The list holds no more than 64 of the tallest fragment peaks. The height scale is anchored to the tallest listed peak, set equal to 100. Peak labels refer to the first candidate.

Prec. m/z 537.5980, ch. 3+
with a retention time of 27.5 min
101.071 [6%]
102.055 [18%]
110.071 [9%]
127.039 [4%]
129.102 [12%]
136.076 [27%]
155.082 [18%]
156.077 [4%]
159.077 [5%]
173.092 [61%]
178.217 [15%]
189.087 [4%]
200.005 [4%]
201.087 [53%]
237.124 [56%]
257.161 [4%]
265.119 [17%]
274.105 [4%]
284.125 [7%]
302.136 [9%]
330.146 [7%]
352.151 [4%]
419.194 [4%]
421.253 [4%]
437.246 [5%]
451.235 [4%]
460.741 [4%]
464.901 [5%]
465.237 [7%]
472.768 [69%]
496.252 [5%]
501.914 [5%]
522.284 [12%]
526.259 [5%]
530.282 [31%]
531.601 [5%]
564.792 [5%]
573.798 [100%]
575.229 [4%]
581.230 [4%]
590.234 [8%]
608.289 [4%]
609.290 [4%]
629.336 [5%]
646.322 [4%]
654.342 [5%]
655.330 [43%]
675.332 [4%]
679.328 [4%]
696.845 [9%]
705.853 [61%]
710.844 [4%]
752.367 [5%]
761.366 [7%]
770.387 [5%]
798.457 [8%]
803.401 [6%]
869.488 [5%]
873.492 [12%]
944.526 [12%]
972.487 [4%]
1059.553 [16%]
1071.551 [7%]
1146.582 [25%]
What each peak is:
873.492 y10
437.246 y10++
944.526 y11 +A
472.768 y11++
1059.553 y12 +D
530.282 y12++
1146.582 y13 +S
573.798 y13++
655.330 y14++ +Y
705.853 y15++ +T
201.087 b2 +AE
302.136 b3 +T
798.457 y9-H2O
564.792 y13-H2O++
646.322 y14-H2O++
696.845 y15-H2O++
761.366 y16-H2O++
284.125 b3-H2O
173.092 a2
237.124 int. TY-CO
257.161 int. KAG
265.119 int. TY
274.105 int. SDA
352.151 int. TYS
102.055 imm(E)
136.076 imm(Y)
Candidate: AETYSDAGARTKAGGVG [fairly high, 90%]
Modifications: none
Molecular formula: C66H107N21O26
Theoretical neutral mass: 1609.7696 Da
Mass error: +1.6 ppm
Bond coverage: 6 of 16
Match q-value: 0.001
Order taken from the database: A1-E2, G8-G17

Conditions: Species in the dataset: Hordeum vulgare subsp. vulgare and Komagataella phaffii. Data were acquired on peptides that had not been treated with a protease. Peptides were fragmented with HCD and the spectra were recorded on Orbitrap Fusion Lumos.